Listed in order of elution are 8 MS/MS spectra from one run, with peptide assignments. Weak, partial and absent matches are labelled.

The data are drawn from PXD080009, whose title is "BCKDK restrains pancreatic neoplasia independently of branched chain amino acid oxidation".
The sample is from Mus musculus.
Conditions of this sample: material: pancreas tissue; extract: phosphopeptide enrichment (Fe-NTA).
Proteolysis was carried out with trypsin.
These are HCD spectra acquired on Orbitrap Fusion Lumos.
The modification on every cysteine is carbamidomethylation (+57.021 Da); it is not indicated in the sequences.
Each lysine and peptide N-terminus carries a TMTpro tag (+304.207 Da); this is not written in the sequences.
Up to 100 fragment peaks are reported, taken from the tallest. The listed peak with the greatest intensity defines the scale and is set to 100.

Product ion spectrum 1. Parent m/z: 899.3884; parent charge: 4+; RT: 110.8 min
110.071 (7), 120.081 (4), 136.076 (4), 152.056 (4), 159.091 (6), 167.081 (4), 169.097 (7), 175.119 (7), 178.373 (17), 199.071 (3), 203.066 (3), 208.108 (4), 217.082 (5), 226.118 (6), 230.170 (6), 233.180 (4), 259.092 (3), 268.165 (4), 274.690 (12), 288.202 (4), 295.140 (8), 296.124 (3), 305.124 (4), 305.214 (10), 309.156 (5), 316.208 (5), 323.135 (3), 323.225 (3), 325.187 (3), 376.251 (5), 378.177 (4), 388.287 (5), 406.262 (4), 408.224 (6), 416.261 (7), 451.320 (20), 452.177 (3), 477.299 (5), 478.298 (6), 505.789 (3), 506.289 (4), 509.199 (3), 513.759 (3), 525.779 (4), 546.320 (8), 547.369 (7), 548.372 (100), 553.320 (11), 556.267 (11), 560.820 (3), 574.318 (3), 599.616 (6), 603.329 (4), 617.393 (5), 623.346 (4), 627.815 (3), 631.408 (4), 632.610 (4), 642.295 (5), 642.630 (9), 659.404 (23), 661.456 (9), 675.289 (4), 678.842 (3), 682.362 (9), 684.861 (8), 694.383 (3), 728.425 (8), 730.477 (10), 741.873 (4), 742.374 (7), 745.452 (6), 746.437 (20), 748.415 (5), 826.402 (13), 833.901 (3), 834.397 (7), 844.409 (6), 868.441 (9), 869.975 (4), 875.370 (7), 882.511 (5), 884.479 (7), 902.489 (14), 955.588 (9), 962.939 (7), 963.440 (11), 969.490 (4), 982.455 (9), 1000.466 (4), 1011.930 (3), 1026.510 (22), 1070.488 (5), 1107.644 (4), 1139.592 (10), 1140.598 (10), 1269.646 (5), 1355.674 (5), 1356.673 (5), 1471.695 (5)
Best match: TAS(ph)ISSS(ph)PSEGTPAVGS(ph)YGCTPQS(ph)LPK, probability 30%; TAS(ph)ISS(ph)SPSEGTPAVGSYGCT(ph)PQS(ph)LPK, probability 20%; TAS(ph)ISS(ph)SPSEGT(ph)PAVGSYGCTPQS(ph)LPK, probability 20%; TAS(ph)ISS(ph)SPS(ph)EGTPAVGSYGCTPQS(ph)LPK, probability 5%; something unlisted, probability 25%
The doubt is over which residue is modified.
Ion assignments (first sequence): 136.076: imm. Y, 268.165: int. PAV, 274.690: y2++, 305.214: whole tag, 325.187: int. PAVG, 406.262: b1, 451.320: y1, 477.299: b2, 478.298: y6-H3PO4++, 546.320: b3-H3PO4, 548.372: y2, 659.404: b4-H3PO4, 661.456: y3, 730.477: y4-H3PO4, 746.437: b5-H3PO4, 826.402: b5-H2O, 844.409: b5, 955.588: y6-H3PO4, 1000.466: b7-H3PO4

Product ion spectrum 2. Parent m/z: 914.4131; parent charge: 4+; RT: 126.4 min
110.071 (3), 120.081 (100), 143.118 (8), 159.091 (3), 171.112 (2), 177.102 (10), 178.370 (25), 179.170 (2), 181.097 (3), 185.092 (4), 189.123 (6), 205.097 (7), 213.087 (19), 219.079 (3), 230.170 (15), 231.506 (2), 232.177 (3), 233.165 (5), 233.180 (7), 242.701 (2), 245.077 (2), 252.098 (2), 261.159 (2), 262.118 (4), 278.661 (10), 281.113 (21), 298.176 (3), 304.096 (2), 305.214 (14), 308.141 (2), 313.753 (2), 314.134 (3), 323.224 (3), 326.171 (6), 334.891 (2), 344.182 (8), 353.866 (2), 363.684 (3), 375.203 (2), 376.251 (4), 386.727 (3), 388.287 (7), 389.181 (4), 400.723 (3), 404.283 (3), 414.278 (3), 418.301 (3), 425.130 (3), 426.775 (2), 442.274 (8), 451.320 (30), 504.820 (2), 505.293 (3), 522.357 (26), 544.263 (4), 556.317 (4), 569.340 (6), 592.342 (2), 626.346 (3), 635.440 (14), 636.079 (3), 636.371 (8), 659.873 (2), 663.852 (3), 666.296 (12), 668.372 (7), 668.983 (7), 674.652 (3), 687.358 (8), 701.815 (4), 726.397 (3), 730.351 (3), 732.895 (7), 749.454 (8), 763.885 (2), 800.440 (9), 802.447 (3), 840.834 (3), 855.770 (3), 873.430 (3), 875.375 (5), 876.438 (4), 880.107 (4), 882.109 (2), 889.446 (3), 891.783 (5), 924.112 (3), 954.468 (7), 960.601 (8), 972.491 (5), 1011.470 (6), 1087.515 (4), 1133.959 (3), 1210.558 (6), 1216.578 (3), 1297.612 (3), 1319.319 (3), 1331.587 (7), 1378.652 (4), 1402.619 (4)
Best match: HNMIGDDEDAYS(ph)DSEGNEVMTPDILAK, probability 55%; HNMIGDDEDAYSDSEGNEVMT(ph)PDILAK, probability 30%; HNMIGDDEDAYSDS(ph)EGNEVMTPDILAK, probability 10%
The doubt is over which residue is modified.
Ion assignments (first sequence): 110.071: imm. H, 278.661: b2++, 305.214: whole tag, 314.134: int. TPD, 326.171: int. PDI, 344.182: b3++, 400.723: b4++, 414.278: a1, 442.274: b1, 451.320: y1, 522.357: y2, 544.263: b7++, 556.317: b2, 635.440: y3, 666.296: b9++, 687.358: b3, 701.815: b10++, 800.440: b4, 875.375: b13-H3PO4++, 960.601: y6, 972.491: b6, 1087.515: b7, 1331.587: b9, 1402.619: b10

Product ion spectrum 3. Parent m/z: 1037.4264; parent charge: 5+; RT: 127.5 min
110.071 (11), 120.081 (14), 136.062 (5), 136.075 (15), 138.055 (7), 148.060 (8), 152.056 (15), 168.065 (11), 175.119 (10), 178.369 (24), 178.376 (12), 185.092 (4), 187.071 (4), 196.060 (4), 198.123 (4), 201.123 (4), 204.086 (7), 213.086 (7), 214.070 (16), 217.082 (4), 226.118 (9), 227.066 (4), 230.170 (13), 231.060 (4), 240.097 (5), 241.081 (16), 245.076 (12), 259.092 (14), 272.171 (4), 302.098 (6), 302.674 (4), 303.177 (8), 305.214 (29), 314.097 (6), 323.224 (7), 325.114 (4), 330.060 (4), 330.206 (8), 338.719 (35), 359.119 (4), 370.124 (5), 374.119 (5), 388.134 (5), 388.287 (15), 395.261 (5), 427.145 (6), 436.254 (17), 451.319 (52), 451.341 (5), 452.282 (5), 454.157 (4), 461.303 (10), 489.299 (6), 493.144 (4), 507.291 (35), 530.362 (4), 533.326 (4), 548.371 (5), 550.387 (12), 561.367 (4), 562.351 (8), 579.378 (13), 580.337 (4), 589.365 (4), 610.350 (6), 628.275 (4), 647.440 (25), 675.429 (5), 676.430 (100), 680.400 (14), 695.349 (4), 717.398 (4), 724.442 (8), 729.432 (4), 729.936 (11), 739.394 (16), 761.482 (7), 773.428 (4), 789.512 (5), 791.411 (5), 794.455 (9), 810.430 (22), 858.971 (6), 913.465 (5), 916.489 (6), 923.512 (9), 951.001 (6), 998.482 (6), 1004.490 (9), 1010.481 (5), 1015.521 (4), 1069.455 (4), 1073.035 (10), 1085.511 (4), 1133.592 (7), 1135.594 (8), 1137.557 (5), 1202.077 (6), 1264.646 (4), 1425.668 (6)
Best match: MAPPPKEVEEDS(ph)EDEEM(ox)S(ph)EDEDDS(ph)S(ph)GEEEVVIPQK, probability 90%
Chemical formula: C184[13C]21H327N41[15N]6O95P4S2 | Share of listed intensity explained: 41% | Order not shown by the fragments: P3-E7, S12-V31
Ion assignments: 305.214: whole tag, 330.206: y3-NH3++, 338.719: y3++, 370.124: int. EEE-H2O, 374.119: int. EED, 388.134: int. EEE, 395.261: y4++, 436.254: b1, 451.319: y1, 507.291: b2, 561.367: y2-H2O, 562.351: y2-NH3, 579.378: y2, 676.430: y3, 680.400: b7++, 729.936: b8++, 789.512: y4, 794.455: b9++, 858.971: b10++, 916.489: b11++, 951.001: b12-H3PO4++, 1015.521: b13-H3PO4++, 1073.035: b14-H3PO4++, 1137.557: b15-H3PO4++, 1202.077: b16-H3PO4++

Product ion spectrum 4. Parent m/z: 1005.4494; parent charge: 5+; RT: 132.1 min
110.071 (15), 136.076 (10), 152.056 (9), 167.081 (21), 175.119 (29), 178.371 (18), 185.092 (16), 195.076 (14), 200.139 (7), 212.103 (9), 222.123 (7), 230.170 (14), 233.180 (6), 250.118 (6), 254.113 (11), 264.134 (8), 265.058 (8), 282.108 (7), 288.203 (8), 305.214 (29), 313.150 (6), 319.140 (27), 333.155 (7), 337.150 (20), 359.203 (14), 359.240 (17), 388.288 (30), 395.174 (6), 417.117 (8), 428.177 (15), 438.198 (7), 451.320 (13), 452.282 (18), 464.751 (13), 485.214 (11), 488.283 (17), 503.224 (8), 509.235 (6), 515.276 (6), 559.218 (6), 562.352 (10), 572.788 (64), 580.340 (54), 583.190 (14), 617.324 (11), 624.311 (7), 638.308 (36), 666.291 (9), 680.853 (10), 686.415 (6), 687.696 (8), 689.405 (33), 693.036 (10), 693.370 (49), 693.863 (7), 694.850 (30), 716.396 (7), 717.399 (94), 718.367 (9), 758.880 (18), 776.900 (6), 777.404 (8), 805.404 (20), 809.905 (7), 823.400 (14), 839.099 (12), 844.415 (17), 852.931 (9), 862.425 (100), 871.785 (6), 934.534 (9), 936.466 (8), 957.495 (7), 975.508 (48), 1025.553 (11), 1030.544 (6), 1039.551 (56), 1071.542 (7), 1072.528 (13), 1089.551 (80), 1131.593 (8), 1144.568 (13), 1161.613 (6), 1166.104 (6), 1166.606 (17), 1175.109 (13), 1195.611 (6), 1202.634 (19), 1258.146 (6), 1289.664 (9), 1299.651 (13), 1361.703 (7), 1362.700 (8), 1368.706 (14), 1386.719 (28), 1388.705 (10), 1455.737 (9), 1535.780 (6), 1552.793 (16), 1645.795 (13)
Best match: FQHPNTDMLQEKPSSPS(ph)PMPS(ph)ST(ph)PS(ph)PSLNLGSTEEAIR, probability 40%; FQHPNTDMLQEKPSSPS(ph)PMPSS(ph)T(ph)PS(ph)PSLNLGSTEEAIR, probability 30%; FQHPNTDMLQEKPSSPS(ph)PMPS(ph)S(ph)TPS(ph)PSLNLGSTEEAIR, probability 20%
The doubt is over which residue is modified.
Ion assignments (first sequence): 110.071: imm. H, 167.081: int. PS-H2O, 175.119: y1, 185.092: int. PS, 212.103: int. PN, 265.058: int. PS(ph), 288.203: y2, 305.214: whole tag, 313.150: int. PNT, 359.203: b3++, 359.240: y3, 428.177: int. PNTD, 452.282: b1, 464.751: b5++, 488.283: y4, 515.276: b6++, 559.218: int. PNTDM, 562.352: int. EK, 572.788: b7++, 580.340: b2, 617.324: y5, 638.308: b8++, 689.405: a3, 693.370: b12+++, 693.863: y13++, 694.850: b9++, 717.399: b3, 718.367: y6, 758.880: b10++, 776.900: y15-H3PO4++, 777.404: y15-H3PO4++ M+1, 805.404: y7, 823.400: b11++, 844.415: y8-H2O, 862.425: y8, 957.495: y9-H2O, 975.508: y9, 1030.544: b12-H2O++, 1039.551: b12++, 1071.542: y10-H2O, 1072.528: y10-NH3, 1089.551: y10, 1131.593: b14++, 1144.568: b7, 1166.104: b15-H2O++, 1166.606: b15-NH3++, 1175.109: b15++, 1202.634: y11, 1258.146: b17-H3PO4++, 1289.664: y12, 1368.706: y13-H2O, 1386.719: y13, 1388.705: b9, 1455.737: y14-H3PO4, 1552.793: y15-H3PO4, 1645.795: b11

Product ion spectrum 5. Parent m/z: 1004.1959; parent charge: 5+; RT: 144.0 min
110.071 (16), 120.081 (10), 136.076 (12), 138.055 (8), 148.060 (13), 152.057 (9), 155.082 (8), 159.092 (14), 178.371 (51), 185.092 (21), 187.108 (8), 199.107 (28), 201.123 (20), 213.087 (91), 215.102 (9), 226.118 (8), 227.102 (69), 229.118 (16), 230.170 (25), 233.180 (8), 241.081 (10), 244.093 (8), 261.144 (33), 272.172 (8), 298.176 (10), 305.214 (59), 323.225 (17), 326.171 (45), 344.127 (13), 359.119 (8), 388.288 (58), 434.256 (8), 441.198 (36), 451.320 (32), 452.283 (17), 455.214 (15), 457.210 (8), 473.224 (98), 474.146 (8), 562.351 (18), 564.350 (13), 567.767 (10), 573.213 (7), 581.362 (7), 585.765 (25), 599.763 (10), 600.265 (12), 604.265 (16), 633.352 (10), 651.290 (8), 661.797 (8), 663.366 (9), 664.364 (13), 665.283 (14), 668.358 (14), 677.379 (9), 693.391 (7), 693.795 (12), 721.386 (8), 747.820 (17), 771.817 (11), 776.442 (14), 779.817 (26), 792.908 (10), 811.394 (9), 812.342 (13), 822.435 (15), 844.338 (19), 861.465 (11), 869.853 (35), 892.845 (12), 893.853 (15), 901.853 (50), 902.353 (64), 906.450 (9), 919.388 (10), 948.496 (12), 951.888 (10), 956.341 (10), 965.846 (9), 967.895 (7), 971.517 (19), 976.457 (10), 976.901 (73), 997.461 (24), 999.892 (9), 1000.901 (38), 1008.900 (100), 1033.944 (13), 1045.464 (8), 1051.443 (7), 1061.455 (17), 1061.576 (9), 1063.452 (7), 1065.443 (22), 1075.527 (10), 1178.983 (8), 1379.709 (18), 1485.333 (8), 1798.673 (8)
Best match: FSEM(ox)MDHMGGDEDVDLPEVDGADDDS(ph)QDS(ph)DDEKMPDLE with an M+2 precursor, probability 50%; FSEMM(ox)DHMGGDEDVDLPEVDGADDDS(ph)QDS(ph)DDEKMPDLE with an M+2 precursor, probability 35%
The doubt is over which residue is modified.
Ion assignments (first sequence): 110.071: imm. H, 120.081: imm. F, 148.060: y1, 244.093: int. DGA, 261.144: y2, 305.214: whole tag, 326.171: int. DLP, 344.127: int. MPD, 359.119: int. GGDE, 441.198: int. PEVD, 452.283: b1, 455.214: y4-H2O, 457.210: int. MPDL, 473.224: y4, 599.763: b7++, 600.265: b7++ M+1, 604.265: y5, 665.283: b8++, 668.358: b3, 677.379: int. DEK, 693.391: int. EKM, 693.795: b9++, 779.817: b11++, 844.338: b12++, 892.845: b13-H2O++, 901.853: b13++, 902.353: b13++ M+1, 997.461: b6-CH4SO, 999.892: b15-H2O++, 1008.900: b15++, 1061.455: b6, 1065.443: b16++

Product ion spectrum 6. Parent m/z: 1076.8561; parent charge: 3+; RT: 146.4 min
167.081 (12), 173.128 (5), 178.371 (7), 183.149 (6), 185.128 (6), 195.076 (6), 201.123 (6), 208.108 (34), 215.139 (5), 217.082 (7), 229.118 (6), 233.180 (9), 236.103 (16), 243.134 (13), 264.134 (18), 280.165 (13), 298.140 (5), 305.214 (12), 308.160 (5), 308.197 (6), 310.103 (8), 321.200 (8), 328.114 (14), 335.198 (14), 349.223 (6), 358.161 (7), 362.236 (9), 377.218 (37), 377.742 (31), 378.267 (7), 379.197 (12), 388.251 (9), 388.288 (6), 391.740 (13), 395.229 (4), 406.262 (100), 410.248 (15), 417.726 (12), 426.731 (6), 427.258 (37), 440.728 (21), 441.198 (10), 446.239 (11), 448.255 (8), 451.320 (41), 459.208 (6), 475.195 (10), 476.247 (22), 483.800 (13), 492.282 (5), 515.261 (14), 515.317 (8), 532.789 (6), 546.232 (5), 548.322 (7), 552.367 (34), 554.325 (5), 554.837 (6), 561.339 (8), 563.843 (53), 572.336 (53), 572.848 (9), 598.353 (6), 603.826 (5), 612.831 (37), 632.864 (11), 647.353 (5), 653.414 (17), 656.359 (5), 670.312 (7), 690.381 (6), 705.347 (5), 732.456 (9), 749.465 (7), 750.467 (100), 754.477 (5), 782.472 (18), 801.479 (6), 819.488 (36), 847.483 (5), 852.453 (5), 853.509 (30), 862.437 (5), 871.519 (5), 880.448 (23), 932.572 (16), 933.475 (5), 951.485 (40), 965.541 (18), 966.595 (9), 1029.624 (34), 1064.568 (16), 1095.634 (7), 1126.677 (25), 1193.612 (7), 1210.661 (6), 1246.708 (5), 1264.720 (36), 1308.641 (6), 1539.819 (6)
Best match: TPS(ph)PLALEDTVELSS(ph)PPLS(ph)PTTK, probability 90%
Chemical formula: C121[13C]14H227N26[15N]4O53P3 | Share of listed intensity explained: 58% | Order not shown by the fragments: P2-S3, P4-L5, T10-S15, P16-S19
Ion assignments: 173.128: int. TV-CO, 185.128: int. LA, 201.123: int. TV, 215.139: int. LE-CO, 217.082: int. DT, 229.118: int. VE, 243.134: int. LE, 305.214: whole tag, 308.197: int. PPL, 358.161: int. LED, 378.267: a1, 406.262: b1, 410.248: y5-H3PO4++, 451.320: y1, 459.208: int. LEDT, 475.195: int. PS(ph)PL, 515.317: y7-H3PO4++, 546.232: int. PS(ph)PLA, 552.367: y2, 563.843: y8-H3PO4++, 572.336: b3-H3PO4, 603.826: y8-H2O++, 612.831: y8++, 653.414: y3, 670.312: b3, 732.456: y4-H2O, 750.467: y4, 782.472: b5-H3PO4, 819.488: y5-H3PO4, 852.453: a5, 853.509: b6-H3PO4, 862.437: b5-H2O, 880.448: b5, 932.572: y6-H3PO4, 933.475: b6-H2O, 951.485: b6, 966.595: b7-H3PO4, 1029.624: y7-H3PO4, 1064.568: b7, 1095.634: b8-H3PO4, 1126.677: y8-H3PO4, 1193.612: b8, 1210.661: b9-H3PO4, 1308.641: b9, 1539.819: b12-H3PO4

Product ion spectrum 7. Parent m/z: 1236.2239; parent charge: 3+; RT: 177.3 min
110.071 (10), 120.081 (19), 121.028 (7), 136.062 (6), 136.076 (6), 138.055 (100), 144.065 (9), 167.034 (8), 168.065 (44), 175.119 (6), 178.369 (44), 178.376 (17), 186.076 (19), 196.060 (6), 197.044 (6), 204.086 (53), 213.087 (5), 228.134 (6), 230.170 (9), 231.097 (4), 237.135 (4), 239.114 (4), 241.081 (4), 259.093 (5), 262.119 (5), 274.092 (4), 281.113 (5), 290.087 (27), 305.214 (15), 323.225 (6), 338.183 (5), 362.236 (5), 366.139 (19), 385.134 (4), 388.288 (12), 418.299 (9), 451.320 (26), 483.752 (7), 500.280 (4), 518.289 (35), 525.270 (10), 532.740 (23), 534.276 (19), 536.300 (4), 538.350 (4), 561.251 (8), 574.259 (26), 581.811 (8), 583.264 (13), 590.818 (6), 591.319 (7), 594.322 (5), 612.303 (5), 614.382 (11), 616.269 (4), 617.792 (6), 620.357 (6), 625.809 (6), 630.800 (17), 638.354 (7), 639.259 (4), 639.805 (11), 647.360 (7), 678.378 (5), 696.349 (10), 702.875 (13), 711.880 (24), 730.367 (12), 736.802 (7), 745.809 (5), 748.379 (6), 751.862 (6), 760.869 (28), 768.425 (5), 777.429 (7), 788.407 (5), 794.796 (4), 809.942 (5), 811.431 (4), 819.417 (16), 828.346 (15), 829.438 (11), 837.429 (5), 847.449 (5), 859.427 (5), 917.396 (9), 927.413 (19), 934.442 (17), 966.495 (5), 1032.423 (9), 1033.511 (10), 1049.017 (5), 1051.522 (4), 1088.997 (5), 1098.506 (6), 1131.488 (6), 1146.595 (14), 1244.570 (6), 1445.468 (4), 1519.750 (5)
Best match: GSS(ph)PDVHTLLEITEESDAVLVDKS(ph)DS(ph)D, probability 80%; GS(ph)SPDVHTLLEITEESDAVLVDKS(ph)DS(ph)D, probability 10%
The doubt is over which residue is modified.
Ion assignments (first sequence): 110.071: imm. H, 305.214: whole tag, 338.183: int. VHT, 362.236: b1, 483.752: b7-H3PO4++, 518.289: b3-H3PO4, 532.740: b7++, 534.276: b8-H3PO4++, 574.259: b8-H2O++, 583.264: b8++, 590.818: b9-H3PO4++, 591.319: b9-H3PO4++ M+1, 616.269: b3, 630.800: b9-H2O++, 639.805: b9++, 647.360: b10-H3PO4++, 696.349: b10++, 711.880: b11-H3PO4++, 730.367: b5-H3PO4, 751.862: b11-H2O++, 760.869: b11++, 768.425: b12-H3PO4++, 828.346: b5, 829.438: b6-H3PO4, 917.396: y5-H3PO4, 927.413: b6, 966.495: b7-H3PO4, 1032.423: y6-H3PO4, 1049.017: b17-H3PO4++, 1088.997: b17-H2O++, 1131.488: y7-H3PO4, 1244.570: y8-H3PO4

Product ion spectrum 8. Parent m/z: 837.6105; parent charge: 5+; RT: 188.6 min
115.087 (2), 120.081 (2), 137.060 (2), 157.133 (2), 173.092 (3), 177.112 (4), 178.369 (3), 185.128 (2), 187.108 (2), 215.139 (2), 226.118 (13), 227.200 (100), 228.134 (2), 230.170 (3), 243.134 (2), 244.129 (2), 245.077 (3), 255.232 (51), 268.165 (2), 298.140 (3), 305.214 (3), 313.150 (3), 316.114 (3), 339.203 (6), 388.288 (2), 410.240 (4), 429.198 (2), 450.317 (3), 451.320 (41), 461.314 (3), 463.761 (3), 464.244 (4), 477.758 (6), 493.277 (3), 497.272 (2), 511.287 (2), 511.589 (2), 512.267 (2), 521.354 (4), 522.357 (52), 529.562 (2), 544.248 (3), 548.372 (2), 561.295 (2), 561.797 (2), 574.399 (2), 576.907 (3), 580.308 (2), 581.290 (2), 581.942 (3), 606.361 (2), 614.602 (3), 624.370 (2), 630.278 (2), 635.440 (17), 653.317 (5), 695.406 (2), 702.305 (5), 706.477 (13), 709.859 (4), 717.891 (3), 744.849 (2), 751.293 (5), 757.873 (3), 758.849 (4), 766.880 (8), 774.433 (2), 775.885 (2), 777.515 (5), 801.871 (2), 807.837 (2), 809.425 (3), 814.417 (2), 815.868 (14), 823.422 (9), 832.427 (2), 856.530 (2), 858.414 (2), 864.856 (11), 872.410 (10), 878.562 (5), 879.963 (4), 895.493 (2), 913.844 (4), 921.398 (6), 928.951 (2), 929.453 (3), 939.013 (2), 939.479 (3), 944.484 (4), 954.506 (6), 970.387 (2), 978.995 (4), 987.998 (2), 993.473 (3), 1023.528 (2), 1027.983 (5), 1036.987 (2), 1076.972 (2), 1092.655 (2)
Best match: RLS(ph)NVS(ph)S(ph)SGS(ph)INLLESPQLATLAEDVTAALAK, probability 30%; RLS(ph)NVS(ph)S(ph)S(ph)GSINLLESPQLATLAEDVTAALAK, probability 30%; RLS(ph)NVS(ph)SS(ph)GS(ph)INLLESPQLATLAEDVTAALAK, probability 25%; something unlisted, probability 15%
The doubt is over which residue is modified.
Ion assignments (first sequence): 226.118: int. TAA-H2O, 244.129: int. TAA, 305.214: whole tag, 313.150: int. SPQ, 316.114: int. AED, 339.203: int. PQL, 410.240: int. PQLA, 429.198: int. LAED, 451.320: y1, 461.314: b1, 477.758: b5++, 511.287: int. PQLAT, 512.267: b6-H3PO4++, 522.357: y2, 574.399: b2, 624.370: int. PQLATL, 635.440: y3, 706.477: y4, 751.293: b10-H3PO4++, 777.515: y5, 807.837: b11-H3PO4++, 856.530: b5-H3PO4, 864.856: b12-H3PO4++, 878.562: y6, 913.844: b12++, 921.398: b13-H3PO4++, 954.506: b5, 970.387: b13++, 1023.528: b6-H3PO4, 1092.655: y8